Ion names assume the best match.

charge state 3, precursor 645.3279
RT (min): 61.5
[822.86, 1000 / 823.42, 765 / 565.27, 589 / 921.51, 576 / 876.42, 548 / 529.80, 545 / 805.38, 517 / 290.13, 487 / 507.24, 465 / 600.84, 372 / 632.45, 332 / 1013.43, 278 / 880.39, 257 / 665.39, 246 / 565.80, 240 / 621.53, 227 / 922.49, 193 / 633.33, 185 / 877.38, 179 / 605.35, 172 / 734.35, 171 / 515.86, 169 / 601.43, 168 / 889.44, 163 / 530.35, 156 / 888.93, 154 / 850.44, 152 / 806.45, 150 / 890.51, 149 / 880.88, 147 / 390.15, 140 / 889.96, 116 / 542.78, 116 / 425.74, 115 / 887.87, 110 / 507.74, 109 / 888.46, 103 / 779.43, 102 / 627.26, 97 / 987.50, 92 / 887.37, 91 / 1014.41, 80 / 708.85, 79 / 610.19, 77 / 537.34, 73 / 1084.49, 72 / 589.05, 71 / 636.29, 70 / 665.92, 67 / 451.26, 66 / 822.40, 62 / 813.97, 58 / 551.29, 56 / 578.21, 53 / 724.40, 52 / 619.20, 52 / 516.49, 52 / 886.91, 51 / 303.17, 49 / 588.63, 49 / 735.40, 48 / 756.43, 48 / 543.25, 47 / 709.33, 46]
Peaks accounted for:
mz,ion
290.13,y2
605.35,y5
303.17,y5++
734.35,y6
805.38,y7
876.42,y8
1013.43,y9
507.24,y9++
1084.49,y10
542.78,y10++
578.21,y11++
632.45,b4
779.43,b5
850.44,b6
921.51,b7
529.80,b8++
565.27,b9++
600.84,b10++
665.39,b11++
708.85,b12++
822.86,b14++
880.39,b15++
756.43,b13-H2O++
813.97,b14-H2O++
735.40,y6 isotope
806.45,y7 isotope
877.38,y8 isotope
922.49,b7 isotope
1014.41,y9 isotope
Sequence: [TMTpro]-QAGAFAAHAAESLDDR
Conf.: 99%
PTMs: a TMTpro tag on the N-terminus | Chemical formula: C76[13C]7H129N23[15N]2O28 | Calculated monoisotopic mass: 1932.9614 Da | Precursor error: +0.2 ppm | Intensity explained: 64% | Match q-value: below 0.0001

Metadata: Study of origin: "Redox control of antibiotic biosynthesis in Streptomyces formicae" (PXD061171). Source organism: Streptomyces formicae. Experimental condition: material: whole-cell biomass; medium: SFM agar; time: 5 days growth. Proteins were proteolysed with trypsin. Instrument: Orbitrap Eclipse, CID. Fragment m/z values are accurate only to about 0.5.